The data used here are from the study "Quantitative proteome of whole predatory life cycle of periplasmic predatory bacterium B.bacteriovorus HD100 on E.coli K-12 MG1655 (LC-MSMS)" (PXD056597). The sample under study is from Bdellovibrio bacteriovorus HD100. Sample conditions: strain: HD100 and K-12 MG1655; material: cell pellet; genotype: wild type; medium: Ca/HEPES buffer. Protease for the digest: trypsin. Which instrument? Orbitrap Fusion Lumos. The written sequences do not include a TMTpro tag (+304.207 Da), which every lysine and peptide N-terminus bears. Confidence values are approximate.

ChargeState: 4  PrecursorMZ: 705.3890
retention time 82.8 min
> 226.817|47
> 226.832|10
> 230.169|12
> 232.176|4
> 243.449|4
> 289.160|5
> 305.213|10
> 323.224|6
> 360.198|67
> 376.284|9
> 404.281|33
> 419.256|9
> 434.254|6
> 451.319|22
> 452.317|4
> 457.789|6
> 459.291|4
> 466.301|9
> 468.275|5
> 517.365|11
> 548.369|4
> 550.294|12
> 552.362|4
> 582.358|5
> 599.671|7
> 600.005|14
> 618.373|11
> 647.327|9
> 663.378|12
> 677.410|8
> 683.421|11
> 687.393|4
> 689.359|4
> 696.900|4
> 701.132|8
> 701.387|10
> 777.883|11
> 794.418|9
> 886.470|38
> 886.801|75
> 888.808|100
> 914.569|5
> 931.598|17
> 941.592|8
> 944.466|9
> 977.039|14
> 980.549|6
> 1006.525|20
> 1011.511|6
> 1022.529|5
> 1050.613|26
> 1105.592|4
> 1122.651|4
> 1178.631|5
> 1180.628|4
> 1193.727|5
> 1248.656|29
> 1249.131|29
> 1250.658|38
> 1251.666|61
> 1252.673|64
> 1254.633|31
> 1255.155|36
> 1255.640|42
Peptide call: NMLMLDRDFNAYVPNLKR
Confidence: 0.90
Molecular formula: C113[13C]14H206N30[15N]4O33S2
Theoretical neutral mass: 2817.5279 Da
Error: -0.4 ppm
Intensity explained: 16%
Backbone bonds with an ion: 10 of 17
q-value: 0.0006
From protein: Uncharacterized protein TP-0789 domain-containing protein (Bd3159, Q6MIJ7)
Protein's organism: Bdellovibrio bacteriovorus
Neutral mass: 2817.527 Da
Order taken from the database: L5-D6, F9-N10, Y12-V13, P14-R18
Explained peaks: 931.598 = y5, 466.301 = y5++, 1193.727 = y7, 599.671 = y12+++, 419.256 = b1, 550.294 = b2, 663.378 = b3, 794.418 = b4, 1022.529 = b6, 1178.631 = b7, 647.327 = b8++, 777.883 = b10++, 944.466 = b13++, 914.569 = y5-NH3, 457.789 = y5-NH3++, 701.132 = precursor-NH3++++, 305.213 = whole tag, 600.005 = y12+++ M+1, 701.387 = precursor-NH3++++ M+1
Likely interfering peptide: VLGFITDAGGR, 2+, precursor 705.41. Ions: 289.160 = y3, 360.198 = y4, 517.365 = b2, 689.359 = y7, 1006.525 = y10, 1050.613 = b7